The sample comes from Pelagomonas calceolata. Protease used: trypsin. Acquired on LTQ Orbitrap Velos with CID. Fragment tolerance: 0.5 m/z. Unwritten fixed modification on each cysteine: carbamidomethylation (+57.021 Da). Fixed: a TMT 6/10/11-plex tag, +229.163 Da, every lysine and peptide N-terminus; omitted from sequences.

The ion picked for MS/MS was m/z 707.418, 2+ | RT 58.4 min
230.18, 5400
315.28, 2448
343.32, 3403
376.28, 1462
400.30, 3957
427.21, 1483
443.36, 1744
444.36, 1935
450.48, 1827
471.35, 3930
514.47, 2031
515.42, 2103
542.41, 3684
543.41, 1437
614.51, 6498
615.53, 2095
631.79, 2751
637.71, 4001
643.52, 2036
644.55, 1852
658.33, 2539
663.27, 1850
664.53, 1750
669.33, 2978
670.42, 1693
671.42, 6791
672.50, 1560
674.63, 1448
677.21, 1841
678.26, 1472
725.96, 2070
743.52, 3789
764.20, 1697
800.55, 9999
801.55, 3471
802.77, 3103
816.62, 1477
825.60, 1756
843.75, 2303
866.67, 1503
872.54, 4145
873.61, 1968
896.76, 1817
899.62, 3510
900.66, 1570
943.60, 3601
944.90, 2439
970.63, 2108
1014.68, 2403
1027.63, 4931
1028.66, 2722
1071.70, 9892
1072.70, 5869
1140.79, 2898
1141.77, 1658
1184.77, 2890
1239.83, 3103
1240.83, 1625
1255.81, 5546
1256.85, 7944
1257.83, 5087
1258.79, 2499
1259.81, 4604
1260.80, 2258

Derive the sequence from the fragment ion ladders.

Precursor (2+) at m/z 707.418: neutral mass 1412.821 Da.

Starting from water plus a proton (19.018), the y series reads from the C-terminus:
y? 444.36: +425.34 = a gap of unknown composition
y? 515.42: +71.06 = A
y? 614.51: +99.09 = V
y? 743.52: +129.01 = E
y? 872.54: +129.02 = E
y? 943.60: +71.06 = A
y? 1014.68: +71.08 = A
y? 1071.70: +57.02 = G
MH+ - last y ion: 342.13 = L/I with the terminal +229.16

In the b series, reading runs from the N-terminus and begins at a proton (1.007):
b1 343.32: +342.31 = L/I with the terminal +229.16
b2 400.30: +56.98 = G
b3 471.35: +71.05 = A
b4 542.41: +71.06 = A
b5 671.42: +129.01 = E
b6 800.55: +129.13 = E
b7 899.62: +99.07 = V
b8 970.63: +71.01 = A
b9 1027.63: +57.00 = G
b10 1140.79: +113.16 = L/I
b11 1239.83: +99.04 = V
Gap from the last b ion to MH+ - H2O: 155.99 = R

This spectrum was matched to LGAAEEVAGLVR, which has a computed mass of 1412.819 Da. These steps cannot tell L from I.

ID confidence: 99%
Peak assignments: 315.28 -> a1 | 343.32 -> b1 | 400.30 -> b2 | 443.36 -> a3 | 444.36 -> y4 | 471.35 -> b3 | 514.47 -> a4 | 515.42 -> y5 | 542.41 -> b4 | 543.41 -> b4 isotope | 614.51 -> y6 | 615.53 -> y6 isotope | 643.52 -> a5 | 671.42 -> b5 | 672.50 -> b5 isotope | 743.52 -> y7 | 800.55 -> b6 | 801.55 -> b6 isotope | 872.54 -> y8 | 873.61 -> y8 isotope | 899.62 -> b7 | 900.66 -> b7 isotope | 943.60 -> y9 | 970.63 -> b8 | 1014.68 -> y10 | 1027.63 -> b9 | 1028.66 -> b9 isotope | 1071.70 -> y11 | 1072.70 -> y11 isotope | 1140.79 -> b10 | 1141.77 -> b10 isotope | 1239.83 -> b11 | 1240.83 -> b11 isotope